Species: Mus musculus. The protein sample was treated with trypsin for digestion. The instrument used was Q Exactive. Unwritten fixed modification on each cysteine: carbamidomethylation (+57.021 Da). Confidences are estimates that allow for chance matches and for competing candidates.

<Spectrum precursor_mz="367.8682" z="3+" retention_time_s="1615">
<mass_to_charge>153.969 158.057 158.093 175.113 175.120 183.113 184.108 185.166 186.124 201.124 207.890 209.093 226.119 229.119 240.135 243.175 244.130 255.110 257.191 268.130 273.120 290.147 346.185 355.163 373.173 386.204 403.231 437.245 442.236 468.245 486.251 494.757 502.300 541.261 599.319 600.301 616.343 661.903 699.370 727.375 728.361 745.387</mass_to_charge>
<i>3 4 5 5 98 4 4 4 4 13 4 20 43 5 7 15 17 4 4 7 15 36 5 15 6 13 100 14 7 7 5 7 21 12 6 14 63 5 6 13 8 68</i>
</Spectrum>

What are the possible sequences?
LDKENVLDR
Probability correct: 99%

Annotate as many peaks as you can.
158.093 -> y1-NH3, 175.120 -> y1, 201.124 -> a2, 229.119 -> b2, 244.130 -> int DK, 273.120 -> y2-NH3, 290.147 -> y2, 355.163 -> int DKE-H2O, 373.173 -> int DKE, 386.204 -> y3-NH3, 403.231 -> y3, 437.245 -> y7^2, 468.245 -> b4-H2O, 494.757 -> y8^2, 502.300 -> y4, 599.319 -> y5-NH3, 600.301 -> b5, 616.343 -> y5, 699.370 -> b6, 727.375 -> y6-H2O, 728.361 -> y6-NH3, 745.387 -> y6

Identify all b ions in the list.
b2, b5 and b6.

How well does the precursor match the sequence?
The error is +0.2 ppm, given a calculated m/z of 367.8681.